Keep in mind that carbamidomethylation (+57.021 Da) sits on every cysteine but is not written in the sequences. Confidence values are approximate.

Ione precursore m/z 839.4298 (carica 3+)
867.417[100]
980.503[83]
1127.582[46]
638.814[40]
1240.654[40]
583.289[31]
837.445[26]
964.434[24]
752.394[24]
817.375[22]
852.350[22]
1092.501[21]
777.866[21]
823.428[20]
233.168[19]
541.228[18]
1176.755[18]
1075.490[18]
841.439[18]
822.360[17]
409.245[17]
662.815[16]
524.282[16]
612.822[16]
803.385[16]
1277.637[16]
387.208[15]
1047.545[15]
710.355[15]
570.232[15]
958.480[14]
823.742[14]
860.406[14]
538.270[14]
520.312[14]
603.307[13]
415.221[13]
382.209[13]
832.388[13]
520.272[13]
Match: FEEYPNALQIALFLDNTQYVK (0.90)
PTMs: none; Molecular formula: C118H174N26O35; Monoisotopic mass: 2515.2635 Da; Matched intensity: 43%; Bond coverage: 8 of 20; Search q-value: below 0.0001; Source protein: 26S proteasome non-ATPase regulatory subunit 2 homolog A (RPN1A, Q9SIV2); Position in protein: 254-274; Species: Arabidopsis thaliana; Order not fixed by the main ion series: F1-L8, I10-A11, N16-Q18, Y19-K21
Fragment matches:
ion	m/z
y7	867.417
y8	980.503
y9	1127.582
y10	1240.654
b8	964.434
y6	752.394
b9	1092.501
y3	409.245
PNALQ internal	524.282
y18-NH3++	1047.545
y4-NH3	520.272

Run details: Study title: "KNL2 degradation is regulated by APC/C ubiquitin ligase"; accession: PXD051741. Sample organism: Arabidopsis thaliana. Sample details: extract: IgG bead affinity purification, in-gel tryptic digest. The proteins underwent trypsin digestion. The instrument in this experiment was maXis.